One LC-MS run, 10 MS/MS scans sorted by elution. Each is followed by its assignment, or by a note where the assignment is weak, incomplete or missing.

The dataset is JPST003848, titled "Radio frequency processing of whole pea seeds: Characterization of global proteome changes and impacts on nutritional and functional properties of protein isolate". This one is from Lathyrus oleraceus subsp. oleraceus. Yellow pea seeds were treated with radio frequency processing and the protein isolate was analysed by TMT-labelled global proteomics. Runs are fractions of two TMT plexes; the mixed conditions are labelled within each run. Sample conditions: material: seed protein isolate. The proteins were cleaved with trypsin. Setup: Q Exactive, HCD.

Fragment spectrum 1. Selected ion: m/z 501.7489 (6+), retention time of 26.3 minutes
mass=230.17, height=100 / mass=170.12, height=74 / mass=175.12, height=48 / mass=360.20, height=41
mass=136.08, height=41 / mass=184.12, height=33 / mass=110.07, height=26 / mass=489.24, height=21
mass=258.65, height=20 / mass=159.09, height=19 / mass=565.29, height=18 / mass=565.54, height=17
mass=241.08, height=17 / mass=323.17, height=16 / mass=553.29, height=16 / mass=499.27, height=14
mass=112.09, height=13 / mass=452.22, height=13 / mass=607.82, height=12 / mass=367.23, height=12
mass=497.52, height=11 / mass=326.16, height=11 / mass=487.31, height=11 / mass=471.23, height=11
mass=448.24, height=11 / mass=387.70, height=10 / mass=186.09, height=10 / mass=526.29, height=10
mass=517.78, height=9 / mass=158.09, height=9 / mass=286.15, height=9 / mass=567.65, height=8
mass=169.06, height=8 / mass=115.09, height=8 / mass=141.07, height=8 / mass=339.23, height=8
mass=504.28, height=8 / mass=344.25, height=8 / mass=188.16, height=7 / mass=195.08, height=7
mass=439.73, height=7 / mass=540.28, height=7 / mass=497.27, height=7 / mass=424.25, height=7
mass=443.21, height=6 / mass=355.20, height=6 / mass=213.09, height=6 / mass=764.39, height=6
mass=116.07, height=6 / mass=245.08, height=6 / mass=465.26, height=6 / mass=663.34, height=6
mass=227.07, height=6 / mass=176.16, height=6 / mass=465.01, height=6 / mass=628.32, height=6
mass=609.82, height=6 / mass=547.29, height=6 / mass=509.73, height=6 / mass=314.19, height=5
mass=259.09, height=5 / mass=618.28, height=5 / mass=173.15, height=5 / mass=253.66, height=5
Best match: (+229.16)-RHGEWRPSYEK(+229.16)EEDEEEGQR with an M+1 precursor
Confidence: 0.90
Runners-up: none found
Fragment ions: 230.17 intact tag; 175.12 y1; 360.20 y3; 136.08 imm Y; 110.07 imm H; 489.24 y4; 159.09 imm W; 112.09 imm R-NH3; 471.23 y4-H2O; 448.24 b5++; 526.29 b6++; 517.78 b6-NH3++; 158.09 y1-NH3; 286.15 y2-NH3; 439.73 b5-NH3++; 355.20 b4++; 764.39 b10++; 609.82 b8-NH3++; 618.28 y5; 253.66 b2-NH3++

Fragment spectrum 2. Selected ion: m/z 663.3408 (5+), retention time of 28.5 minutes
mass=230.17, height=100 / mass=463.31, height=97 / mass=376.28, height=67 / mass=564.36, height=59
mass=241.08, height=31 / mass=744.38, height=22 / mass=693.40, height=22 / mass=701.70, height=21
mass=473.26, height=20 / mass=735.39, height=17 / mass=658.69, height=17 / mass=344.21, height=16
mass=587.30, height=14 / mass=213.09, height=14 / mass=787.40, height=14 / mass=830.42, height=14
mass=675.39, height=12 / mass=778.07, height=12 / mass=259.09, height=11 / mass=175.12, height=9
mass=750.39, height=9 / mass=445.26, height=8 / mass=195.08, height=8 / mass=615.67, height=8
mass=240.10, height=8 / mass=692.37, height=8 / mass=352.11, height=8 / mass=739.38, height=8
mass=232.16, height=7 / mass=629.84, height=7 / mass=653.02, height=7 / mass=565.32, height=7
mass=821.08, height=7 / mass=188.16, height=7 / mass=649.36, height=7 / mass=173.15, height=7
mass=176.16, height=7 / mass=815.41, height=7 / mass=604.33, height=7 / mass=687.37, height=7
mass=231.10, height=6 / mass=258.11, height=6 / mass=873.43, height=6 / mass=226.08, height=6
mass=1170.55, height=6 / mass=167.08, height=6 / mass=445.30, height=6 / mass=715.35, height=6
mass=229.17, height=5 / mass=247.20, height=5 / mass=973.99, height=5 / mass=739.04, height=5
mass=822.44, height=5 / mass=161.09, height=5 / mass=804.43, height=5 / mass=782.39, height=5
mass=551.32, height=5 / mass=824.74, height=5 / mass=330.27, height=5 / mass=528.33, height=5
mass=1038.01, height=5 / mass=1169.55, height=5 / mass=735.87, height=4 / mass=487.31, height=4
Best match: (+229.16)-NENQGK(+229.16)ENDK(+229.16)EEEQEEETSK(+229.16) with an M+2 precursor
Confidence: 0.98
Runners-up: none found
Fragment ions: 230.17 intact tag; 463.31 y2; 376.28 y1; 564.36 y3; 241.08 int EE-H2O; 744.38 b9++; 693.40 y4; 701.70 b12+++; 473.26 b2; 658.69 b11+++; 344.21 b1; 587.30 b3; 213.09 int ET-H2O; 787.40 b14+++; 830.42 b15+++; 675.39 y4-H2O; 259.09 int EE; 445.26 a2; 615.67 b10+++; 240.10 int EQ-H2O; 232.16 y2++; 629.84 b7++; 565.32 b6++; 231.10 int ET; 258.11 int EQ; 873.43 b16+++; 445.30 y2-H2O; 715.35 b4; 822.44 y5; 804.43 y5-H2O; 735.87 b9-NH3++; 487.31 int K(+229.16)E

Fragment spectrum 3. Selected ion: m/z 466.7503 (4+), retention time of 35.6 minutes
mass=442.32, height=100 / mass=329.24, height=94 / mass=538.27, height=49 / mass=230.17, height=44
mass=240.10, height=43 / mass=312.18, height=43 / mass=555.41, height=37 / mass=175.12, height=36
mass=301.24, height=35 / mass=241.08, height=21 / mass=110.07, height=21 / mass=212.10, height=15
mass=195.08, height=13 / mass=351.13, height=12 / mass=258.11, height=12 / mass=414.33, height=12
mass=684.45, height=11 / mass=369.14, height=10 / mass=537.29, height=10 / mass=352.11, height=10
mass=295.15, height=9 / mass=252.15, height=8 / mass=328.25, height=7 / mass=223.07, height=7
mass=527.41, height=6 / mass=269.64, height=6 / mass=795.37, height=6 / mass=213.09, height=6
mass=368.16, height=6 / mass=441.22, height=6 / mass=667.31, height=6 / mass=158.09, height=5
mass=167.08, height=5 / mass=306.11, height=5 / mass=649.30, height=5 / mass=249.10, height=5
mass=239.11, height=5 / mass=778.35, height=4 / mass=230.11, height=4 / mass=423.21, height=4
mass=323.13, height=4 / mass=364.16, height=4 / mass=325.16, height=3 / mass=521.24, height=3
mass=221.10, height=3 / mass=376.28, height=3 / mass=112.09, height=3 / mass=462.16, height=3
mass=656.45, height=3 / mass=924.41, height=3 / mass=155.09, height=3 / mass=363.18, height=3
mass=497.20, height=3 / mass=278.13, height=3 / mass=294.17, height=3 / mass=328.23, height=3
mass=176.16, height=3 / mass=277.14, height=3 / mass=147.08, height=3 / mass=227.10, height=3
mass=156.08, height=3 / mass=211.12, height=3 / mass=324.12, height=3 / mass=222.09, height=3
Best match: (+229.16)-VLLEQQEQEPQ(+0.98)HR
Confidence: 0.99
Runners-up: none found
Fragment ions: 442.32 b2; 329.24 b1; 538.27 y4; 230.17 intact tag; 240.10 int EQ-H2O; 312.18 y2; 555.41 b3; 175.12 y1; 301.24 a1; 110.07 imm H; 258.11 int EQ; 414.33 a2; 684.45 b4; 295.15 y2-NH3; 527.41 a3; 269.64 y4++; 795.37 y6; 441.22 y3; 667.31 y5; 158.09 y1-NH3; 649.30 y5-H2O; 778.35 y6-NH3; 230.11 int EQ-CO; 423.21 y3-H2O; 364.16 int PQ(+0.98)H; 325.16 y5-H2O++; 521.24 y4-NH3; 112.09 imm R-NH3; 656.45 a4; 924.41 y7; 294.17 y2-H2O; 227.10 int EP

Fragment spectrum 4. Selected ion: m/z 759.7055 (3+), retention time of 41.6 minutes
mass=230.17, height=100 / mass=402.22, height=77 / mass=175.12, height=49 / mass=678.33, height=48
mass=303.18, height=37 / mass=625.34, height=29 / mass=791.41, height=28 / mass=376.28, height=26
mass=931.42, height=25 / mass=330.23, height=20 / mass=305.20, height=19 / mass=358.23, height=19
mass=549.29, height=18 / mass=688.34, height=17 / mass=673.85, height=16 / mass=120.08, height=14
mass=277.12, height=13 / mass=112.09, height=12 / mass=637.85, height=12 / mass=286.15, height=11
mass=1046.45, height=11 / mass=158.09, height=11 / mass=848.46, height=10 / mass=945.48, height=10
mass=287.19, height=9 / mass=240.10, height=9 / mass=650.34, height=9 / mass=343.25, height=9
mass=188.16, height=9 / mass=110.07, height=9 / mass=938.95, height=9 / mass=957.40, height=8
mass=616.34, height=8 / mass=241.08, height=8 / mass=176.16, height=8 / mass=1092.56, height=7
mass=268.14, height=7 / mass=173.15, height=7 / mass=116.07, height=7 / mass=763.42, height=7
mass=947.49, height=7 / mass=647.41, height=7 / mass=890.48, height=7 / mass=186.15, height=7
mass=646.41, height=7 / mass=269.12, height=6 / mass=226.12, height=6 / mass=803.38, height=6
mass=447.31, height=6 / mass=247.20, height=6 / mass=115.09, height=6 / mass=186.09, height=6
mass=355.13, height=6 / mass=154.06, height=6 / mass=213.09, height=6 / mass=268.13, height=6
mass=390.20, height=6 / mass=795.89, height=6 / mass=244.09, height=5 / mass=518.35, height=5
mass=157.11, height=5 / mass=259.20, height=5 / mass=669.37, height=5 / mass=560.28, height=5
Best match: (+229.16)-GDFELVGQRN(+0.98)ENQQEQR
Confidence: 0.85
Runners-up: something unlisted - 0.15
Fragment ions: 230.17 intact tag; 402.22 b2; 175.12 y1; 678.33 b4; 303.18 y2; 791.41 b5; 931.42 y7; 549.29 b3; 688.34 y5; 673.85 b10++; 120.08 imm F; 277.12 int FE; 112.09 imm R-NH3; 286.15 y2-NH3; 1046.45 y8; 158.09 y1-NH3; 287.19 b1; 650.34 a4; 616.34 b9++; 763.42 a5; 890.48 b6; 186.09 int GQ; 390.20 int FEL; 244.09 int EN; 157.11 y1-H2O; 259.20 a1; 560.28 y4

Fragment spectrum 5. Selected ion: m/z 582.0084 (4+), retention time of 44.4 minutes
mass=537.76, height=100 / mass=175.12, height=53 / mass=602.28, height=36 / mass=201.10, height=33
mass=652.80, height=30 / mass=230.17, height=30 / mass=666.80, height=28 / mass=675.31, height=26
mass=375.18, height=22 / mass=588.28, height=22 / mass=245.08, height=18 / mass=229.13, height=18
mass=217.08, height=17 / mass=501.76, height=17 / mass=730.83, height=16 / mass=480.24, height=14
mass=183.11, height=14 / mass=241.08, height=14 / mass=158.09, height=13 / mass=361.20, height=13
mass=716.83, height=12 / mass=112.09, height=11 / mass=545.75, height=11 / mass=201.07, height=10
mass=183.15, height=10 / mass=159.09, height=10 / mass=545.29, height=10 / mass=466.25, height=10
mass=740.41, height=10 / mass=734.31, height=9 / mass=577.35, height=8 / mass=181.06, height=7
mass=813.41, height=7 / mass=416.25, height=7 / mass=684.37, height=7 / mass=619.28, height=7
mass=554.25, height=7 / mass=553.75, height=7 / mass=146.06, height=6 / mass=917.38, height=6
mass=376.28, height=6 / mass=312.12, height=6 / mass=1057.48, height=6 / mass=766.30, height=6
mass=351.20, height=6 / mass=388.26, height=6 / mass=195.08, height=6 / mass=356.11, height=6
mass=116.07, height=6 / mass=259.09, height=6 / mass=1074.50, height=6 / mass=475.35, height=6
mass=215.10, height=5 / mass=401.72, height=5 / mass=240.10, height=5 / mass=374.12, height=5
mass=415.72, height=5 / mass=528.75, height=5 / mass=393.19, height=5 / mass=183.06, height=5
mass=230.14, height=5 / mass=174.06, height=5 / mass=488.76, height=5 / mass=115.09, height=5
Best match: (+229.16)-WEREEDEEQVDEEW(+31.99)R
Confidence: 0.40
Runners-up: something unlisted - 0.60
Fragment ions: 537.76 b6++; 175.12 y1; 602.28 b7++; 230.17 intact tag; 666.80 b8++; 375.18 y2-H2O; 245.08 int ED; 217.08 int ED-CO; 730.83 b9++; 480.24 b5++; 241.08 int EE-H2O; 158.09 y1-NH3; 112.09 imm R-NH3; 159.09 imm W; 545.29 b2; 813.41 b4-NH3; 416.25 b1; 684.37 b3-NH3; 1057.48 b6-NH3; 766.30 y5; 351.20 b3++; 388.26 a1; 356.11 int EED-H2O; 259.09 int EE; 1074.50 b6; 215.10 int VD; 374.12 int EED; 415.72 b4++; 528.75 b6-H2O++; 393.19 y2

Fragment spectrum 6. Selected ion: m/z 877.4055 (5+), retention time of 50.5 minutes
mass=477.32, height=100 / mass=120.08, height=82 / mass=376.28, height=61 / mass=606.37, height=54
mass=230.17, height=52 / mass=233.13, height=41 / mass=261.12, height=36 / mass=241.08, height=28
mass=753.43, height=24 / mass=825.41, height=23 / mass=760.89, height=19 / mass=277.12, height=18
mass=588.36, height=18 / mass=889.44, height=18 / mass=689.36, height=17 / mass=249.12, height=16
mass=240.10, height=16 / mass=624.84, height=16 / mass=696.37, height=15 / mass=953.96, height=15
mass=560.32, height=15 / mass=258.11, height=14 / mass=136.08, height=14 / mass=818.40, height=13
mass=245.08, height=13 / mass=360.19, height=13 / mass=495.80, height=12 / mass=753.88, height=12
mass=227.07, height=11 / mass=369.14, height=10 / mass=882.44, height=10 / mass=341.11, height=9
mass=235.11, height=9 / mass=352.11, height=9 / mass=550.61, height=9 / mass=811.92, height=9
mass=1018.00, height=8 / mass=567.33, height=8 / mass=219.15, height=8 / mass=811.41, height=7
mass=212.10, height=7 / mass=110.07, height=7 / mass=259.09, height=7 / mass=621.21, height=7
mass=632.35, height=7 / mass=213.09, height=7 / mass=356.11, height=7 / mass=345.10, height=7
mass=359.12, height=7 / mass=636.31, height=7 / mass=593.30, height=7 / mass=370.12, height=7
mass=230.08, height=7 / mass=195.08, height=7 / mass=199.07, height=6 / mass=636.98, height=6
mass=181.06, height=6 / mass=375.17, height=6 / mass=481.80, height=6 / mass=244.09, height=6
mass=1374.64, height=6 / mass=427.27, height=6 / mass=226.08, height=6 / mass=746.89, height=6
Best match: (+229.16)-HK(+229.16)EHEEE(+14.02)EEQEQEEDENPYVFEDNDFETK(+229.16)
Confidence: 0.35
Runners-up: (+229.16)-HK(+229.16)EHEEEE(+14.02)EQEQEEDENPYVFEDNDFETK(+229.16) - 0.35; (+229.16)-HK(+229.16)EHEEEEE(+14.02)QEQEEDENPYVFEDNDFETK(+229.16) - 0.20; something unlisted - 0.10
Same sequence; the site is what is uncertain.
Fragment ions for the leading candidate: 477.32 y2; 120.08 imm F; 376.28 y1; 606.37 y3; 230.17 intact tag; 233.13 int PY-CO; 261.12 int PY; 241.08 int EE-H2O; 753.43 y4; 825.41 b9++; 760.89 b8++; 277.12 int FE; 588.36 y3-H2O; 889.44 b10++; 249.12 int FE-CO; 240.10 int EQ-H2O; 624.84 b6++; 696.37 b7++; 953.96 b11++; 560.32 b5++; 258.11 int EQ; 136.08 imm Y; 245.08 int ED; 360.19 int PYV; 495.80 b4++; 227.07 int ED-H2O; 341.11 int DEN-H2O; 550.61 b9+++; 1018.00 b12++; 212.10 int NP; 110.07 imm H; 259.09 int EE; 345.10 int DND; 359.12 int DEN; 636.31 b11+++; 593.30 b10+++; 230.08 int DN; 375.17 int NPY; 244.09 int EN; 427.27 b3++; 226.08 int EN-H2O

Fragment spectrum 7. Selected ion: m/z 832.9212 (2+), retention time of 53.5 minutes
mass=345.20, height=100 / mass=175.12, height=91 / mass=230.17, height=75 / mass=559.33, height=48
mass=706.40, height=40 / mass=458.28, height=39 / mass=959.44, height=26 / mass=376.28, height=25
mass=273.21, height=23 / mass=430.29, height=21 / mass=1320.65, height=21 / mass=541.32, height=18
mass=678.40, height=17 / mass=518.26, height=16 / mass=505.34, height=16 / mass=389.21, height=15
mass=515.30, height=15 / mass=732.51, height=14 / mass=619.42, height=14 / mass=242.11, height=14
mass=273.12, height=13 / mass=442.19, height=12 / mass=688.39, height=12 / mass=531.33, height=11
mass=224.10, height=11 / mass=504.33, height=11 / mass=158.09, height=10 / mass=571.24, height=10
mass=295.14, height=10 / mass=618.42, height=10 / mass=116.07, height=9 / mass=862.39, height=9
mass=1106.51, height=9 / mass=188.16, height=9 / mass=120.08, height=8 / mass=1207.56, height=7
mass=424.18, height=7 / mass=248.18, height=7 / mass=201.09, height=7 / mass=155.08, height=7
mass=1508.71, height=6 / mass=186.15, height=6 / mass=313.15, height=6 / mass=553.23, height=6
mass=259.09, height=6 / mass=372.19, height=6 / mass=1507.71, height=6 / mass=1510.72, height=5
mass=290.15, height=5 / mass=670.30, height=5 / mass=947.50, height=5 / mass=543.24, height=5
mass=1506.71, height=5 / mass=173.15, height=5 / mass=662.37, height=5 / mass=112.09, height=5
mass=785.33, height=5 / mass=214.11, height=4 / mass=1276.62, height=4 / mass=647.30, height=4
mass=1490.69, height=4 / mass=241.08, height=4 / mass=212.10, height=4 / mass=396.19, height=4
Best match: (+229.16)-DLTFPGSAQ(+0.98)EVDR
Confidence: 0.99
Runners-up: none found
Fragment ions: 345.20 b1; 175.12 y1; 230.17 intact tag; 559.33 b3; 706.40 b4; 458.28 b2; 959.44 y9; 430.29 a2; 1320.65 y12; 541.32 b3-H2O; 678.40 a4; 518.26 y4; 389.21 y3; 242.11 int PGS; 273.12 y2-NH3; 442.19 int PGSAQ(+0.98); 688.39 b4-H2O; 531.33 a3; 224.10 int PGS-H2O; 158.09 y1-NH3; 571.24 int PGSAQ(+0.98)E; 862.39 y8; 1106.51 y10; 120.08 imm F; 1207.56 y11; 201.09 int AQ(+0.98); 155.08 int PG; 313.15 int PGSA; 259.09 int Q(+0.98)E; 372.19 y3-NH3; 290.15 y2; 947.50 b7; 112.09 imm R-NH3; 1276.62 b10; 647.30 y5; 241.08 int Q(+0.98)E-H2O

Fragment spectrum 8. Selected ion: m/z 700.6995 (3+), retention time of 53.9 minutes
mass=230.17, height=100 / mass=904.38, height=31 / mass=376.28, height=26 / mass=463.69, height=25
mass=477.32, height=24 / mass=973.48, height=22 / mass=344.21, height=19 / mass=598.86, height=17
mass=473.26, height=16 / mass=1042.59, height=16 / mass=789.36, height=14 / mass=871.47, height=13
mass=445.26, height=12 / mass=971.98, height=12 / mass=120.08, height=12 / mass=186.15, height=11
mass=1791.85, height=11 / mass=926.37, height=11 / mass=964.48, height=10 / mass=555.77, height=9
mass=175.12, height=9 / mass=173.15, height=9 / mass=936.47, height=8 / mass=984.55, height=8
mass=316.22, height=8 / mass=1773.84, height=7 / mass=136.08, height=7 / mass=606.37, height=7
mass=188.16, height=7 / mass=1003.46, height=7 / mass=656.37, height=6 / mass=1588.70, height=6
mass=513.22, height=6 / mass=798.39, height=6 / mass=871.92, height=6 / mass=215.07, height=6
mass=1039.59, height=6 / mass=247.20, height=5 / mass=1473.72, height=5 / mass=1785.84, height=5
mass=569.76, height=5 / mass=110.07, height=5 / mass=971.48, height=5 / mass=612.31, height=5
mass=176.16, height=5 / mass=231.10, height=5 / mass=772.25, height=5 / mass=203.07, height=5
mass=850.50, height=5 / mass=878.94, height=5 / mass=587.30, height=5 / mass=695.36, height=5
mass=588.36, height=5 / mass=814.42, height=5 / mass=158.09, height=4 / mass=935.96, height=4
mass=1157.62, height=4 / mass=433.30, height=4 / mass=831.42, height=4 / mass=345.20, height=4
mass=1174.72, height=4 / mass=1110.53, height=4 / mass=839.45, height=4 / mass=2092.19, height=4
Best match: no peptide assigned

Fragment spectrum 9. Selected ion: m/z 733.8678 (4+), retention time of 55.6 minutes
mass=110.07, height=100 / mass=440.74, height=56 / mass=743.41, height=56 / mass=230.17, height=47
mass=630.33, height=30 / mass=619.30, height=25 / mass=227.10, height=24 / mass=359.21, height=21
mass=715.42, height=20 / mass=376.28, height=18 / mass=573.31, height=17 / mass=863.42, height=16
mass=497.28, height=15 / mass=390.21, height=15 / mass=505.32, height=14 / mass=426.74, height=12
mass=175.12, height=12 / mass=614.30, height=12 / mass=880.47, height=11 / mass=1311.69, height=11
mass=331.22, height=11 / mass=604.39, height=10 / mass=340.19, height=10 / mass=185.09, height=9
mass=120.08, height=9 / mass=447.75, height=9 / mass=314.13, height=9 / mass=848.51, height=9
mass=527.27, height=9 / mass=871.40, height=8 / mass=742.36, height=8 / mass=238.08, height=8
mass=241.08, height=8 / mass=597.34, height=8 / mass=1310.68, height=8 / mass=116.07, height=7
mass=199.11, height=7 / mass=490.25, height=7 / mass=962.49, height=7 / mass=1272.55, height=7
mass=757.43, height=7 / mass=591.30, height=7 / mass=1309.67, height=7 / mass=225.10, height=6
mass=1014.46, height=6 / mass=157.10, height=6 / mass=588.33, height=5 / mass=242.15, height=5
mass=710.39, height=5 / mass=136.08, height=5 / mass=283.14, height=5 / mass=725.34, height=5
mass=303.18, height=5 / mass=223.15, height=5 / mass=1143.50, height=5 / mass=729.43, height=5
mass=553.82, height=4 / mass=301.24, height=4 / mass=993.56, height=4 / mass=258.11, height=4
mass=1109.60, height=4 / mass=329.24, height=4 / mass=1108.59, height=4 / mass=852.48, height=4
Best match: (+229.16)-VEDGLHIISPELQEEE(+14.02)EQSHSQR
Confidence: 0.80
Runners-up: something unlisted - 0.20
Fragment ions: 110.07 imm H; 440.74 b6++; 743.41 b5; 230.17 intact tag; 630.33 b4; 227.10 int PE; 715.42 a5; 573.31 b3; 497.28 b7++; 390.21 y3; 175.12 y1; 614.30 y5; 880.47 b6; 340.19 int PEL; 185.09 int SP; 314.13 int SPE; 527.27 y4; 871.40 y7; 742.36 y6; 597.34 b9++; 199.11 int PE-CO; 1272.55 y10; 225.10 int SH; 1014.46 y8; 157.10 int SP-CO; 588.33 b9-H2O++; 242.15 int LQ; 710.39 b11++; 725.34 y6-NH3; 303.18 y2; 1143.50 y9; 553.82 b8++; 301.24 a1; 993.56 b7; 258.11 int QE; 329.24 b1; 852.48 a6

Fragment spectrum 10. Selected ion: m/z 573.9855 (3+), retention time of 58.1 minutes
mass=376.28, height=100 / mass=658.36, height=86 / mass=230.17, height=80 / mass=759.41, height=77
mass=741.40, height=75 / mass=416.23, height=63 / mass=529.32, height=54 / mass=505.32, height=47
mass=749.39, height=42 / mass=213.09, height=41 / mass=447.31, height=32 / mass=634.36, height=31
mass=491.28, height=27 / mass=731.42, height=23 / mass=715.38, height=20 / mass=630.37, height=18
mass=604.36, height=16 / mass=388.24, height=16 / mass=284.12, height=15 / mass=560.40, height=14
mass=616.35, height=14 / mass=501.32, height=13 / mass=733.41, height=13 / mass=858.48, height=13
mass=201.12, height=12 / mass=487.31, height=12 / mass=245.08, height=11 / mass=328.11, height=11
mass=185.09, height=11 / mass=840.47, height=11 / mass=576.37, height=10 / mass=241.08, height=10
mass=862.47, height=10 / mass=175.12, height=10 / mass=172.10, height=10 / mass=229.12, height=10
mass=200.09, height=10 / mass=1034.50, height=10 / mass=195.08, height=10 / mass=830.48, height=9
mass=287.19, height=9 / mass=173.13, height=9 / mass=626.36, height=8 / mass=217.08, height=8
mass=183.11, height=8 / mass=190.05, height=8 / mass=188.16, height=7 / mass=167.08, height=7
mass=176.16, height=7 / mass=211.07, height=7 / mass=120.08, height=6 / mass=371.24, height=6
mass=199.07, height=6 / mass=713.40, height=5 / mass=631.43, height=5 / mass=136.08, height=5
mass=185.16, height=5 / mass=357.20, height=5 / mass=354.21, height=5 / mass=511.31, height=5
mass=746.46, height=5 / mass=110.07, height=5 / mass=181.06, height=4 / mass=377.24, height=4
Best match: (+229.16)-GELETVLDEQ(+0.98)K(+229.16)
Confidence: 0.99
Runners-up: none found
Fragment ions: 376.28 y1; 658.36 b4; 230.17 intact tag; 759.41 b5; 741.40 b5-H2O; 416.23 b2; 529.32 b3; 505.32 y2; 749.39 y4; 634.36 y3; 731.42 a5; 630.37 a4; 388.24 a2; 616.35 y3-H2O; 501.32 a3; 858.48 b6; 201.12 int TV; 487.31 y2-H2O; 245.08 int DE; 840.47 b6-H2O; 862.47 y5; 229.12 int LD; 830.48 a6; 287.19 b1; 173.13 int TV-CO; 217.08 int DE-CO; 183.11 int TV-H2O; 511.31 b3-H2O